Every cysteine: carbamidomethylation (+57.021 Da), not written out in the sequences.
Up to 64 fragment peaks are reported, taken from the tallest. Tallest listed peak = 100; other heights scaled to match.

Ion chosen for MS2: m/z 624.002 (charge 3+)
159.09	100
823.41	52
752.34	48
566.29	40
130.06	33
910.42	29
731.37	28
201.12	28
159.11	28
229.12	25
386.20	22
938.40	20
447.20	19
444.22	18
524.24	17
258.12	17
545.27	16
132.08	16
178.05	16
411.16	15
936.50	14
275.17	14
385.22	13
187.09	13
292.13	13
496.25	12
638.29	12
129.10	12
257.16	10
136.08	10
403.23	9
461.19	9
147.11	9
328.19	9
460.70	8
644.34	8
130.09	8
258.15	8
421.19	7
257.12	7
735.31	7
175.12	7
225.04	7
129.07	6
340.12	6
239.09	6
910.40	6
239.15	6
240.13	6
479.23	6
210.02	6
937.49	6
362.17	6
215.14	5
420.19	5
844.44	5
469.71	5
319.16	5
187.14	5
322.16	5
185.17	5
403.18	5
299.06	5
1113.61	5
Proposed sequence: DIVLTQSPATLSVTPGDR - very strong, 99%
Formula: C80H136N22O29; Theoretical neutral mass: 1868.9844 Da; Intensity explained: 16%; Bond coverage: 9 of 17; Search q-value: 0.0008; Organism: Mus musculus; Specificity: one end was not made by the enzyme; Order not fixed by the main ion series: D1-I2, L4-S7, P8-T10, P15-D17
Ion assignments:
  175.12 y1
  201.12 a2
  229.12 b2
  328.19 b3
  444.22 y4
  545.27 y5
  644.34 y6
  731.37 y7
  844.44 y8
  1113.61 y11

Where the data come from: The sample was obtained from Mus musculus. Sample details: strain: C57BL/6J; material: testis; time: 8 weeks of age; extract: calmodulin immunoprecipitation eluate. Digestion enzyme: trypsin. Data acquired on Q Exactive HF. Charge deconvolution was applied to those fragments whose charge was readable.